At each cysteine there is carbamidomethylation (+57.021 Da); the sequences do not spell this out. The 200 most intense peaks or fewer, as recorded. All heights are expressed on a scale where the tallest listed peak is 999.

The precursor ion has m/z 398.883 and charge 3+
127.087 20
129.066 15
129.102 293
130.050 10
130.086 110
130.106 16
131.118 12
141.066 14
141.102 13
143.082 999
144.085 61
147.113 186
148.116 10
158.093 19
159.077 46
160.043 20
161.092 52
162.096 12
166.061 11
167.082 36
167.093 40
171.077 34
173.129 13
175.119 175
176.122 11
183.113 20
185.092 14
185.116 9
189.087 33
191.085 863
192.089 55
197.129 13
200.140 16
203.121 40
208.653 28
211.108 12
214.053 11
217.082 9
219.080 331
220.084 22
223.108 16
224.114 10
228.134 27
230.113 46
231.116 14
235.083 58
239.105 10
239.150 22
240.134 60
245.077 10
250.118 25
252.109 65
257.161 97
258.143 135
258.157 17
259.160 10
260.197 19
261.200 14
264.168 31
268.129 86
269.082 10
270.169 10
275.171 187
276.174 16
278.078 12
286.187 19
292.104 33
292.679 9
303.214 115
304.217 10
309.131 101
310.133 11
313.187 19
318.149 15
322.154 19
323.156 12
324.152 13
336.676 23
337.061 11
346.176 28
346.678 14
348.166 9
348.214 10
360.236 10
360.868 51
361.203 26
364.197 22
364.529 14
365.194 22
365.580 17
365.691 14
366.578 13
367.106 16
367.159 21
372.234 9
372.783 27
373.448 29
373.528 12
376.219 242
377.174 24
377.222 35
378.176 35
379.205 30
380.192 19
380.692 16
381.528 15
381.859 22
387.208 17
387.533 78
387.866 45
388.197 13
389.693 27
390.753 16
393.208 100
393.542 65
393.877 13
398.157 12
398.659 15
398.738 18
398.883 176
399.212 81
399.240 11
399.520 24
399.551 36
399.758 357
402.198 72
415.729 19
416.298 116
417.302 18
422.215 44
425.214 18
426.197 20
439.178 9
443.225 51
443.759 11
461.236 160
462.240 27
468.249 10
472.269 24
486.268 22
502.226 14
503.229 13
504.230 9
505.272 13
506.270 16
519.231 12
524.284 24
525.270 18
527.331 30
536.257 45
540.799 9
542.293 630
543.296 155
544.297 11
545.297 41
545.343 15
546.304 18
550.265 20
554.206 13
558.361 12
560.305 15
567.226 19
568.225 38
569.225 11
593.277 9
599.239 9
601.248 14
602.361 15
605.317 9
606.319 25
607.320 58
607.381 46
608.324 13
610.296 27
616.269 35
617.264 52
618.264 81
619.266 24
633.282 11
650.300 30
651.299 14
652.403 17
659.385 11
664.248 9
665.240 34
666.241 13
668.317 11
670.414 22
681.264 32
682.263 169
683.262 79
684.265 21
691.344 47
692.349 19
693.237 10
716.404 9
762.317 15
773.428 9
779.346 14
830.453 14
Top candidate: none found

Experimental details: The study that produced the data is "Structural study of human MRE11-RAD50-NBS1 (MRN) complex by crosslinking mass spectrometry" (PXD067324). The biological material was derived from Homo sapiens. Experimental condition: material: purified recombinant MRN complex with ATM and DNA; strain: Expi293F (expression host); treatment: BS3 crosslinking with 80 bp dsDNA, ATP and ATM; extract: in-gel trypsin digest. Digest: trypsin. The measurements were made on Orbitrap Exploris 480. The peak lists were processed by MaxQuant, which moves fragments of known charge to their 1+ m/z.